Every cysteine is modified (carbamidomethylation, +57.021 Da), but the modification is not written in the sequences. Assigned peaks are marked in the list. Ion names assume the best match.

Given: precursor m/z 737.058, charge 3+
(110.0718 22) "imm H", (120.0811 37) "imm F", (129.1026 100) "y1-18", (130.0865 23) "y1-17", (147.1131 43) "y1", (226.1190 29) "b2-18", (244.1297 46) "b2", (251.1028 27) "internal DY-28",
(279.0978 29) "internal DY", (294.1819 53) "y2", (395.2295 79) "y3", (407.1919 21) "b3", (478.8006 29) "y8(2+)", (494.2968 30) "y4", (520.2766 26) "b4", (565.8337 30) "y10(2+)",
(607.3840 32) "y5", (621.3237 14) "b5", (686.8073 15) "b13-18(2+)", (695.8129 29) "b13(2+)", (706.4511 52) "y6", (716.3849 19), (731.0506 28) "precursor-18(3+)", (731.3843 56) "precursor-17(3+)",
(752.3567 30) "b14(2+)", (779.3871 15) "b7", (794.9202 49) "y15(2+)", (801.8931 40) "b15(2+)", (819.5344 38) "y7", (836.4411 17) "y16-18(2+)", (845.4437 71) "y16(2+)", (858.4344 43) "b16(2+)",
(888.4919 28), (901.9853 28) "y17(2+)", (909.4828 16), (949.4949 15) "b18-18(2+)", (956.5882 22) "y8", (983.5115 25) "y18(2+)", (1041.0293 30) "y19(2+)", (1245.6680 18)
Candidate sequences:
- KDYLTGTGQDSSHLVLVTFK (confidence 99%)
Chemical formula: C99H157N25O32 | Share of listed intensity explained: 94% | Protein's organism: Homo sapiens

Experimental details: The sample was taken from Homo sapiens. The protease here was trypsin. Fragmentation = HCD.